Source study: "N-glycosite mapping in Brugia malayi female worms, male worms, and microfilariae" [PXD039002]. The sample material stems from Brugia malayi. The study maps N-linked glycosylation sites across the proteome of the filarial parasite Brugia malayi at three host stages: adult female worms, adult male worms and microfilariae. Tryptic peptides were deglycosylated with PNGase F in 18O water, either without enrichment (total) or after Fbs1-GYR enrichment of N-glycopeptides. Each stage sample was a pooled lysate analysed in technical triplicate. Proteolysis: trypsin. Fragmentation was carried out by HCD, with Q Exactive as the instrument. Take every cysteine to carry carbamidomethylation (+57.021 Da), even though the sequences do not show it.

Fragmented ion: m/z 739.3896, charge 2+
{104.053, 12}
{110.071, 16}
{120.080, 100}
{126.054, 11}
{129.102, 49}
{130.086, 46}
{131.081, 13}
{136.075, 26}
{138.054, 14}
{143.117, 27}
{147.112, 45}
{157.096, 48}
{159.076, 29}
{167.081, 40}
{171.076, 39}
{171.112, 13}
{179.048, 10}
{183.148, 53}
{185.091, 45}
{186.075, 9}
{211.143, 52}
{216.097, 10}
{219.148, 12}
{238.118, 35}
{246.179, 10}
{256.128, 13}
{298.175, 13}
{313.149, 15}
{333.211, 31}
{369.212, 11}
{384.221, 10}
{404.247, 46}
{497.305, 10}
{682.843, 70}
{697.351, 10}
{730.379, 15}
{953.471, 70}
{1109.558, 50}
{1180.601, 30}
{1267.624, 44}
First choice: LPSAGVGDMFVASVK
Probability correct: 99%
Mods: none
Molecular formula: C66H108N16O20S
Calculated mass: 1476.7647 Da
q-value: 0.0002
Order not shown by the fragments: G5-V6, G7-D8, M9-V11
Fragment ions: 104.053: imm(M); 120.080: imm(F); 129.102: y1-18; 130.086: y1-17; 131.081: int SA-28; 143.117: int VA-28; 147.112: y1; 157.096: int GV; 159.076: int SA; 167.081: int PS-18; 171.112: int VA; 183.148: a2; 185.091: int PS; 211.143: b2; 216.097: int SAG; 238.118: int PSA-18; 246.179: y2; 256.128: int PSA; 298.175: b3; 313.149: int PSAG; 333.211: y3; 369.212: b4; 404.247: y4; 682.843: y14(2+); 697.351: b8; 730.379: p-18(2+); 953.471: y9; 1109.558: y11; 1180.601: y12; 1267.624: y13